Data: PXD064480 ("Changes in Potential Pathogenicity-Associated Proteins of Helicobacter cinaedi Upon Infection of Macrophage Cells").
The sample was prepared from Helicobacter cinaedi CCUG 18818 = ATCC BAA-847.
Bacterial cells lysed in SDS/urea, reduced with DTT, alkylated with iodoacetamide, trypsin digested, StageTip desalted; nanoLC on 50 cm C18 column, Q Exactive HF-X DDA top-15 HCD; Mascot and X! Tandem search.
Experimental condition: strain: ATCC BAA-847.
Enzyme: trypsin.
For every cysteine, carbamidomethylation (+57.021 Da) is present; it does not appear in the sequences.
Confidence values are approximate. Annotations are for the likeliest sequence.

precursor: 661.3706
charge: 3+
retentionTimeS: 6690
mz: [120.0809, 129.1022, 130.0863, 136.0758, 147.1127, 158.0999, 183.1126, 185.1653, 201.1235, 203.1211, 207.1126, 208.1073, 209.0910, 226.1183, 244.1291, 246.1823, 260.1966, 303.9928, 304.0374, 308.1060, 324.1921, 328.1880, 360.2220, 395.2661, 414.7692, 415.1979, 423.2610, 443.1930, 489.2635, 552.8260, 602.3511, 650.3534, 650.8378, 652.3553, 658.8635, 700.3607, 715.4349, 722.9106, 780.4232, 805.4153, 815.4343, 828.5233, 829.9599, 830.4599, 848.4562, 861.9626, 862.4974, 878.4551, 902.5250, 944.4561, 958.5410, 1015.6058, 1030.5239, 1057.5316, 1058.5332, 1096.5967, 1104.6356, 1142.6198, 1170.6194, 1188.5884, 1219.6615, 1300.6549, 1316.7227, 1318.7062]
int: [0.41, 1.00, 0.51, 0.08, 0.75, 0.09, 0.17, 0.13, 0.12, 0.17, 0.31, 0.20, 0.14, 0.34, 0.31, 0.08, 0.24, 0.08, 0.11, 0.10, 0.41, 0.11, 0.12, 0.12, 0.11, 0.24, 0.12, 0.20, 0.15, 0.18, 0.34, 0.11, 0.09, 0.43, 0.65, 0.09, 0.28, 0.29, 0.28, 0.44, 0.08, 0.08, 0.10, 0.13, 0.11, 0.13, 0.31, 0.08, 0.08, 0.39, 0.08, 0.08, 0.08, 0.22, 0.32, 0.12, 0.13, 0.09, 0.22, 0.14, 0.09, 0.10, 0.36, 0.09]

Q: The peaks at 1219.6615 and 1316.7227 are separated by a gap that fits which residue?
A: A gap of 97.0612 fits proline (P), residue mass 97.0528.

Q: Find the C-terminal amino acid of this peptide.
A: It is lysine (K).

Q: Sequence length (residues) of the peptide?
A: Residues: 17.

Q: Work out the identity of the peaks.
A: 147.1127 is y1, 260.1966 is y2, 828.5233 is y7, 414.7692 is y7(2+), 1104.6356 is y9, 552.8260 is y9(2+), 1219.6615 is y10, 1316.7227 is y11, 658.8635 is y11(2+), 722.9106 is y12(2+), 780.4232 is y13(2+), 829.9599 is y14(2+), 324.1921 is b3, 423.2610 is b4, 878.4551 is b8, 805.4153 is b14(2+), 861.9626 is b15(2+), 129.1022 is y1-H2O, 130.0863 is y1-NH3, 650.3534 is y11-NH3(2+), 183.1126 is a2, 395.2661 is a4, 244.1291 is internal DK, 328.1880 is internal LVD, 120.0809 is imm F, 830.4599 is y14(2+) iso1

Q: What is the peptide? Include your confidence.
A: [Gln->pyro-Glu]-QVLVDKPDFEGRLEILK (confidence 0.99)

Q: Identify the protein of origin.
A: ATP-dependent zinc metalloprotease FtsH (ftsH_2, A0AAI8ML69), residues 337 to 353.

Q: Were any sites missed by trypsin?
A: Yes: after R12 (1 in all).

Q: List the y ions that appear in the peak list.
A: y1, y2, y7, y9, y10, y11, y12, y13 and y14.

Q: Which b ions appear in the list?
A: b3, b4, b8, b14 and b15.